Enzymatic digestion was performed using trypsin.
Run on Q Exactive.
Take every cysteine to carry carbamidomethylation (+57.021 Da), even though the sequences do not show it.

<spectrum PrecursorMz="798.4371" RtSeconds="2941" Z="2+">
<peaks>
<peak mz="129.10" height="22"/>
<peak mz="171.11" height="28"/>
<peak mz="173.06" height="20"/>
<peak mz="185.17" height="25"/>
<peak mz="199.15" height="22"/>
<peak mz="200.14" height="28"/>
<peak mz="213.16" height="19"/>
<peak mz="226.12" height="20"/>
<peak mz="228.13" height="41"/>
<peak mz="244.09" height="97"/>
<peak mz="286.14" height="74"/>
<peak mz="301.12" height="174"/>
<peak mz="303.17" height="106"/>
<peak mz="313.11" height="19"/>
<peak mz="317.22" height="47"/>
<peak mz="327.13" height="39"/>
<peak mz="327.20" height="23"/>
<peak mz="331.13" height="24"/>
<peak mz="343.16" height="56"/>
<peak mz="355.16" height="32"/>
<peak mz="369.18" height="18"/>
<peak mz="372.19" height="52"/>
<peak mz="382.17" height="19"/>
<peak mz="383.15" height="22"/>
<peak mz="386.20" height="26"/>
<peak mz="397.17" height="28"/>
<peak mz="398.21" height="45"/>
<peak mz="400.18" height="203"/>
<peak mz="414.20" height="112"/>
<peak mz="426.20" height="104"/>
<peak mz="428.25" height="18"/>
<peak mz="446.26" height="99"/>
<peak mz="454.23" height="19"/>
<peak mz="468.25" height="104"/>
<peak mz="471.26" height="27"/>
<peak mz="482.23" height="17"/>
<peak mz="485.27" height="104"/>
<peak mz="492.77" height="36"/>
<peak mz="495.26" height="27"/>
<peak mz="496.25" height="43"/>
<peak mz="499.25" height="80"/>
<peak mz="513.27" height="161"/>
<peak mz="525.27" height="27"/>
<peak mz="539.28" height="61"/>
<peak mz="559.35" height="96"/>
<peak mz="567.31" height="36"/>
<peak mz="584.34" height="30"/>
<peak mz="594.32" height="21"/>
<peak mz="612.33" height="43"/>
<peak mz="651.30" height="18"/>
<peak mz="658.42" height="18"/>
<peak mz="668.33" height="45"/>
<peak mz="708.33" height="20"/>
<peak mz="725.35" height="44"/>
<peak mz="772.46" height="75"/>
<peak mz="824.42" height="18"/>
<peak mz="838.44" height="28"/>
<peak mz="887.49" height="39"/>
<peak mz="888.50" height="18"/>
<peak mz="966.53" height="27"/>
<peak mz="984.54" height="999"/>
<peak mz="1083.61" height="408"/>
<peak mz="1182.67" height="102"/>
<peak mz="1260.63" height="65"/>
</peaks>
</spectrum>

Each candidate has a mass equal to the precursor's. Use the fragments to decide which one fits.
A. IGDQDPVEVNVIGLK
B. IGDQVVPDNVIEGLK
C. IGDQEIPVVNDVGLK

Option B. Matched b and y ions stand at 6 for A, 16 for B and 5 for C.

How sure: very high, 99%
Interpreted peaks: y3 at 317.22; y4 at 446.26; y5 at 559.35; y6 at 658.42; y7 at 772.46; y8 at 887.49; y9 at 984.54; y9²⁺ at 492.77; y10 at 1083.61; y11 at 1182.67; b2 at 171.11; b3 at 286.14; b4 at 414.20; b5 at 513.27; b6 at 612.33; b8 at 824.42; y1-H2O at 129.10; y4-H2O at 428.25; y9-H2O at 966.53; b4-NH3 at 397.17; b5-H2O at 495.26; b5-NH3 at 496.25; b6-H2O at 594.32; a4 at 386.20; a5 at 485.27; int. GD at 173.06; int. VI-CO at 185.17; int. VV at 199.15; int. QV-CO at 200.14; int. VI at 213.16; int. QV at 228.13; int. DQ at 244.09; int. GDQ at 301.12; int. PDN at 327.13; int. QVV at 327.20; int. DQV at 343.16; int. GDQV at 400.18; int. VPDN at 426.20; int. PDNVI at 539.28; int. PDNVIE at 668.33